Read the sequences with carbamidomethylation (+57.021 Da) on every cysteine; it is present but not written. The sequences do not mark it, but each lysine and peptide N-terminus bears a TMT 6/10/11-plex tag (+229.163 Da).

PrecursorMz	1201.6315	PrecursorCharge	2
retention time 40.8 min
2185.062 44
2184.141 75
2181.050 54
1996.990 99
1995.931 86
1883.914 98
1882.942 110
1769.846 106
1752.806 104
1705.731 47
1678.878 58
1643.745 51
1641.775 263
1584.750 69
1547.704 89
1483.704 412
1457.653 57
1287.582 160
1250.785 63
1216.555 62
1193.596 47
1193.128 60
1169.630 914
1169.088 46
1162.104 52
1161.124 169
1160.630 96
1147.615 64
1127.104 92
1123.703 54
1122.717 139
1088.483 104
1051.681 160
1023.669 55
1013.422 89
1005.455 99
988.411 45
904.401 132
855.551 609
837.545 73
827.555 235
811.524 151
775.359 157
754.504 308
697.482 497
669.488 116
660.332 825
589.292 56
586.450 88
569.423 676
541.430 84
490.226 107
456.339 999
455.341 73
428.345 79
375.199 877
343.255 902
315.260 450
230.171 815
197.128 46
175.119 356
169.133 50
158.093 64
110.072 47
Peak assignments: {"175.119": "y1 +R", "375.199": "y3 +AE", "490.226": "y4 +D", "589.292": "y5 +V", "660.332": "y6 +A", "775.359": "y7 +D", "904.401": "y8 +E", "1005.455": "y9 +T", "1547.704": "y14", "343.255": "b1 +I", "456.339": "b2 +L", "569.423": "b3 +L", "697.482": "b4 +Q", "754.504": "b5 +G", "855.551": "b6 +T", "1051.681": "b8 +PV", "1122.717": "b9 +A", "158.093": "y1-17", "1088.483": "y10-64", "1287.582": "y12-64", "1483.704": "y14-64", "1584.750": "y15-64", "1641.775": "y16-64", "837.545": "b6-18", "315.260": "a1", "428.345": "a2", "541.430": "a3", "669.488": "a4", "827.555": "a6", "1169.630": "prec-64^2+", "169.133": "internal PV-28", "197.128": "internal PV", "230.171": "cleaved tag"}
Proposed sequence: ILLQGTPVAQM[+15.9949]TEDAVDAER, probability 0.99
Modified residues: oxidation on M11; Precursor mass error: +5.1 ppm; Bonds covered: 16 of 19; Protein: Complement C3 (C3, P01024); Position in protein: 980-999; Organism: Homo sapiens; Order not shown by the fragments: P7-V8, Q10-M11, A18-E19

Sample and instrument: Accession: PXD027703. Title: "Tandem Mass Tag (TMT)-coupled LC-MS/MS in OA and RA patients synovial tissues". The sample was sourced from Homo sapiens. Experimental condition: run type: fraction series; material: synovial tissue; mixed groups: rheumatoid arthritis pools and osteoarthritis pools; extract: high pH reversed-phase peptide fraction. For digestion, trypsin was used. Instrument: Q Exactive; fragmentation: HCD.